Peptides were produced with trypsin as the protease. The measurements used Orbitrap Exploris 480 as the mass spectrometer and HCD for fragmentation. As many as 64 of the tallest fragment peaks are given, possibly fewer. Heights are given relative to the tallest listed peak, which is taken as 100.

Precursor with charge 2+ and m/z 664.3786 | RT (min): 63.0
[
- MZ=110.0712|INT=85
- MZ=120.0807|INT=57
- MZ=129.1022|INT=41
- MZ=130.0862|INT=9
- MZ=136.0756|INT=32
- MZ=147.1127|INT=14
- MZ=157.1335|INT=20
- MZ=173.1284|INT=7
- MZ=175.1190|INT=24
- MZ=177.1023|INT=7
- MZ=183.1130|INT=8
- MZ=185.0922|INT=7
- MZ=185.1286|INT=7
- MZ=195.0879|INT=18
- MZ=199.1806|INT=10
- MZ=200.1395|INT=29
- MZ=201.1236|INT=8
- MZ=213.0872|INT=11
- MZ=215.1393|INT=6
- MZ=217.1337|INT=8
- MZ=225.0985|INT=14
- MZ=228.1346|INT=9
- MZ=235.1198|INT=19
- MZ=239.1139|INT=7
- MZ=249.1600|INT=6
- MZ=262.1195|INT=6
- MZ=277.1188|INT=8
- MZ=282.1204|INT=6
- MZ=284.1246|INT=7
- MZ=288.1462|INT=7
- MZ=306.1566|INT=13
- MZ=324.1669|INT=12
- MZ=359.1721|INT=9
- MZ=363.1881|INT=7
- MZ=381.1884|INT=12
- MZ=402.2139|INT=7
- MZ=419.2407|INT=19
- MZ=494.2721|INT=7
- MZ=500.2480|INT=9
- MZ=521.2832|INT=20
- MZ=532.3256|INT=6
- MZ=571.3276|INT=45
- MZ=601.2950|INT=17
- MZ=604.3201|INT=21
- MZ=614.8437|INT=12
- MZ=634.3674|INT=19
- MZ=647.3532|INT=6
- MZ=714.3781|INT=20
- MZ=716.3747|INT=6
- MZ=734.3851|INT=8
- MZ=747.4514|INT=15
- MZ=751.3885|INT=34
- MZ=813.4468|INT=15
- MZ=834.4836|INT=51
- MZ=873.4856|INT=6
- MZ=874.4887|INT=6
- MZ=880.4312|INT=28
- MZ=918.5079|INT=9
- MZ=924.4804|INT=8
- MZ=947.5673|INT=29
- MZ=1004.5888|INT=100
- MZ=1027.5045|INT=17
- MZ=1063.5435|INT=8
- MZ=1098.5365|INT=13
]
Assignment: VSHGLSLLGAFAR (very strong, 99%)
Formula: C60H98N18O16
Precursor mass error: +1.4 ppm
Matched intensity: 50%
Bonds covered: 9 of 12
Peak assignments:
[
- MZ=110.0712|INT=85 <imm. H>
- MZ=120.0807|INT=57 <imm. F>
- MZ=129.1022|INT=41 <n/a>
- MZ=130.0862|INT=9 <n/a>
- MZ=136.0756|INT=32 <n/a>
- MZ=147.1127|INT=14 <n/a>
- MZ=157.1335|INT=20 <n/a>
- MZ=173.1284|INT=7 <internal-LS-CO>
- MZ=175.1190|INT=24 <y1+>
- MZ=177.1023|INT=7 <n/a>
- MZ=183.1130|INT=8 <internal-LS-H2O>
- MZ=185.0922|INT=7 <n/a>
- MZ=185.1286|INT=7 <n/a>
- MZ=195.0879|INT=18 <internal-HG>
- MZ=199.1806|INT=10 <n/a>
- MZ=200.1395|INT=29 <n/a>
- MZ=201.1236|INT=8 <internal-LS>
- MZ=213.0872|INT=11 <n/a>
- MZ=215.1393|INT=6 <n/a>
- MZ=217.1337|INT=8 <n/a>
- MZ=225.0985|INT=14 <internal-SH>
- MZ=228.1346|INT=9 <n/a>
- MZ=235.1198|INT=19 <n/a>
- MZ=239.1139|INT=7 <n/a>
- MZ=249.1600|INT=6 <n/a>
- MZ=262.1195|INT=6 <n/a>
- MZ=277.1188|INT=8 <n/a>
- MZ=282.1204|INT=6 <internal-SHG>
- MZ=284.1246|INT=7 <n/a>
- MZ=288.1462|INT=7 <n/a>
- MZ=306.1566|INT=13 <b3-H2O+>
- MZ=324.1669|INT=12 <b3+>
- MZ=359.1721|INT=9 <n/a>
- MZ=363.1881|INT=7 <n/a>
- MZ=381.1884|INT=12 <b4+>
- MZ=402.2139|INT=7 <n/a>
- MZ=419.2407|INT=19 <n/a>
- MZ=494.2721|INT=7 <b5+>
- MZ=500.2480|INT=9 <n/a>
- MZ=521.2832|INT=20 <y5+>
- MZ=532.3256|INT=6 <n/a>
- MZ=571.3276|INT=45 <y11++>
- MZ=601.2950|INT=17 <n/a>
- MZ=604.3201|INT=21 <n/a>
- MZ=614.8437|INT=12 <y12++>
- MZ=634.3674|INT=19 <y6+>
- MZ=647.3532|INT=6 <n/a>
- MZ=714.3781|INT=20 <n/a>
- MZ=716.3747|INT=6 <n/a>
- MZ=734.3851|INT=8 <n/a>
- MZ=747.4514|INT=15 <y7+>
- MZ=751.3885|INT=34 <n/a>
- MZ=813.4468|INT=15 <n/a>
- MZ=834.4836|INT=51 <y8+>
- MZ=873.4856|INT=6 <n/a>
- MZ=874.4887|INT=6 <n/a>
- MZ=880.4312|INT=28 <n/a>
- MZ=918.5079|INT=9 <n/a>
- MZ=924.4804|INT=8 <n/a>
- MZ=947.5673|INT=29 <y9+>
- MZ=1004.5888|INT=100 <y10+>
- MZ=1027.5045|INT=17 <n/a>
- MZ=1063.5435|INT=8 <n/a>
- MZ=1098.5365|INT=13 <n/a>
]